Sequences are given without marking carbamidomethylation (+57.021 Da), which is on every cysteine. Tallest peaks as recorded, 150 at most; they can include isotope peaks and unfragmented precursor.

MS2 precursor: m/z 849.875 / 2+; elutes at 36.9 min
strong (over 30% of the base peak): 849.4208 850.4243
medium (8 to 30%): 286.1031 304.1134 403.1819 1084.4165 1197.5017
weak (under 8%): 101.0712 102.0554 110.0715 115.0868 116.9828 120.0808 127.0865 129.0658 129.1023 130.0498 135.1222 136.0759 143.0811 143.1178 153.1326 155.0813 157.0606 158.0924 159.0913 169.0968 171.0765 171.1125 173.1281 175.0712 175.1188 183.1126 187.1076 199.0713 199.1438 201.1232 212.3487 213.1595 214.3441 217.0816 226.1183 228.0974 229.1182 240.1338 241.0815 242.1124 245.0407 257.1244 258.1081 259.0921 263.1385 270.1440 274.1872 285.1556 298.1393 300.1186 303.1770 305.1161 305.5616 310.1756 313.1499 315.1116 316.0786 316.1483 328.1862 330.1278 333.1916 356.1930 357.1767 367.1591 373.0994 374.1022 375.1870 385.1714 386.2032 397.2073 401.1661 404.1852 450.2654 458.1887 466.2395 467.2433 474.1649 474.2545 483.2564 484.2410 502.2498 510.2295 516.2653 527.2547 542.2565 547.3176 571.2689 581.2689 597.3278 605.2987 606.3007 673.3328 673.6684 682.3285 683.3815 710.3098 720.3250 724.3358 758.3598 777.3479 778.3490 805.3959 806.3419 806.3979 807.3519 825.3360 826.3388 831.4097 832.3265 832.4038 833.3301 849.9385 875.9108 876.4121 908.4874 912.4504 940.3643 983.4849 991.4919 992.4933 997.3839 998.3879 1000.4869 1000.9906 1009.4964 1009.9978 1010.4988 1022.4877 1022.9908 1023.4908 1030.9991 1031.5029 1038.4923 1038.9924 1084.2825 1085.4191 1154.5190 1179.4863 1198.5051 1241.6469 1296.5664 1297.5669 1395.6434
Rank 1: SSEVVLSGDDEDYQR, 99%
Molecular formula: C69H107N19O31
Bond coverage: 13 of 14
Source protein: AHNAK nucleoprotein (Ahnak, E9Q616)
Residues: 110-124
Organism: Mus musculus
Precursor neutral mass: 1697.735 Da
Residues whose order the peaks leave open: none
Interpreted peaks: 175.1188 = y1; 303.1770 = y2; 466.2395 = y3; 581.2689 = y4; 710.3098 = y5; 825.3360 = y6; 940.3643 = y7; 997.3839 = y8; 1084.4165 = y9; 1197.5017 = y10; 1296.5664 = y11; 1395.6434 = y12; 175.0712 = b2; 304.1134 = b3; 403.1819 = b4; 502.2498 = b5; 158.0924 = y1-NH3; 1179.4863 = y10-H2O; 157.0606 = b2-H2O; 286.1031 = b3-H2O; 385.1714 = b4-H2O; 484.2410 = b5-H2O; 597.3278 = b6-H2O; 375.1870 = a4; 474.2545 = a5; 173.1281 = internal LS-CO; 183.1126 = internal LS-H2O; 199.0713 = internal SE-H2O; 199.1438 = internal VV; 201.1232 = internal LS; 213.1595 = internal VL; 217.0816 = internal SE; 229.1182 = internal EV; 298.1393 = internal SEV-H2O; 310.1756 = internal EVV-H2O; 316.1483 = internal SEV; 328.1862 = internal EVV; 101.0712 = immonium Q; 102.0554 = immonium E; 136.0759 = immonium Y; 305.1161 = b3 iso1; 404.1852 = b4 iso1; 467.2433 = y3 iso1; 826.3388 = y6 iso1; 998.3879 = y8 iso1; 1085.4191 = y9 iso1; 1198.5051 = y10 iso1; 1297.5669 = y11 iso1

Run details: Species sampled: Mus musculus. The protease used was trypsin. Fragmentation used: HCD.